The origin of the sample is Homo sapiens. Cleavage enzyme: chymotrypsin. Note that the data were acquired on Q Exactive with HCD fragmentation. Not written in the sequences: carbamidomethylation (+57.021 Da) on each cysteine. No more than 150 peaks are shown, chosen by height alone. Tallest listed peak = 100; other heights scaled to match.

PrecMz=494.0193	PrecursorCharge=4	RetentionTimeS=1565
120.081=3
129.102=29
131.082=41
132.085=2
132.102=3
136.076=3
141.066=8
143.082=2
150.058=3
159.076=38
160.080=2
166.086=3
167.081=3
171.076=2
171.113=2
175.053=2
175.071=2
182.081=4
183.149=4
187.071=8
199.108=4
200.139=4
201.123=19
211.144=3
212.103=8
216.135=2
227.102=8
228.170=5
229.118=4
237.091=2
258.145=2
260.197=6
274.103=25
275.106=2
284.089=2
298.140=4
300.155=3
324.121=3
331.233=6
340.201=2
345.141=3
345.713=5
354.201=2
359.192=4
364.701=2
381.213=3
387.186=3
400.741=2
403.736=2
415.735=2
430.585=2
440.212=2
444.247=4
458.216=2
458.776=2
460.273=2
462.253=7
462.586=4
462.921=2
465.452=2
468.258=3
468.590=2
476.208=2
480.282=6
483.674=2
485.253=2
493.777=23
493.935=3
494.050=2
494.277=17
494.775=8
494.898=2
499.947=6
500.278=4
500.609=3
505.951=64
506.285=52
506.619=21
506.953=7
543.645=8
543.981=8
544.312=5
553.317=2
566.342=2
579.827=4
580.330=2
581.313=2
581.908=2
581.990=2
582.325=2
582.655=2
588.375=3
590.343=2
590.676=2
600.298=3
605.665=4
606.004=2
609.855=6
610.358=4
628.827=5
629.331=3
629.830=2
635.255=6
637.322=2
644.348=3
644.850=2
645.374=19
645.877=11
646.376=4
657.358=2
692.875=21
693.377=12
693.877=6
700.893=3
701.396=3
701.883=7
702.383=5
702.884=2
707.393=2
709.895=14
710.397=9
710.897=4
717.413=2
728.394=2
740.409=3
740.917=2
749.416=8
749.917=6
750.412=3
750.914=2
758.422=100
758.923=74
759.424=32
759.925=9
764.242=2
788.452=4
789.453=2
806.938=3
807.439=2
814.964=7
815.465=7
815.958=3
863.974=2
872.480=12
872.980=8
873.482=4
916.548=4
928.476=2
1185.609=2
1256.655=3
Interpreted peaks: 132.102 (y1); 260.197 (y2); 331.233 (y3); 460.273 (y4); 588.375 (y5); 717.413 (y6); 788.452 (y7); 916.548 (y8); 458.776 (y8(2+)); 566.342 (y10(2+)); 609.855 (y11(2+)); 645.374 (y12(2+)); 430.585 (y12(3+)); 709.895 (y13(2+)); 758.422 (y14(2+)); 505.951 (y14(3+)); 814.964 (y15(2+)); 543.645 (y15(3+)); 872.480 (y16(2+)); 581.990 (y16(3+)); 605.665 (y17(3+)); 159.076 (b2); 345.141 (b4); 1185.609 (b12); 1256.655 (b13); 628.827 (b13(2+)); 700.893 (y13-H2O(2+)); 749.416 (y14-H2O(2+)); 141.066 (b2-H2O); 212.103 (b3-H2O); 440.212 (b5-H2O); 131.082 (a2); 175.071 (int. SS); 183.149 (int. LP-CO); 187.071 (int. AD); 199.108 (int. PE-CO); 200.139 (int. KA); 201.123 (int. DL-CO); 211.144 (int. LP); 216.135 (int. SK); 227.102 (int. PE); 229.118 (int. DL); 258.145 (int. EK); 274.103 (int. SAD); 298.140 (int. PEA); 300.155 (int. ADL); 387.186 (int. EKE); 600.298 (int. PEASSK); 132.085 (a2 isotope); 160.080 (b2 isotope); 275.106 (int. SAD isotope); 506.285 (y14(3+) isotope); 506.619 (y14(3+) 2nd isotope); 506.953 (y14(3+) 3rd isotope); 543.981 (y15(3+) isotope); 544.312 (y15(3+) 2nd isotope); 582.325 (y16(3+) isotope); 582.655 (y16(3+) 2nd isotope); 606.004 (y17(3+) isotope); 610.358 (y11(2+) isotope); 629.331 (b13(2+) isotope); 629.830 (b13(2+) 2nd isotope); 645.877 (y12(2+) isotope); 646.376 (y12(2+) 2nd isotope); 701.396 (y13-H2O(2+) isotope); 710.397 (y13(2+) isotope); 710.897 (y13(2+) 2nd isotope); 749.917 (y14-H2O(2+) isotope); 750.412 (y14-H2O(2+) 2nd isotope); 750.914 (y14-H2O(2+) 3rd isotope); 758.923 (y14(2+) isotope); 759.424 (y14(2+) 2nd isotope); 759.925 (y14(2+) 3rd isotope); 789.453 (y7 isotope); 815.465 (y15(2+) isotope); 872.980 (y16(2+) isotope); 873.482 (y16(2+) 2nd isotope)
What it could be: {"ASADLPEASSKKAEKEAKL": "99%"}
Theoretical neutral mass: 1972.0477 Da | Explained intensity: 72% | Bond coverage: 16 of 18 | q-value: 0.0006 | Protein match: Protein PRRC2B (PRRC2B, Q5JSZ5) | Protein positions: 1499-1517 | Taxon: Homo sapiens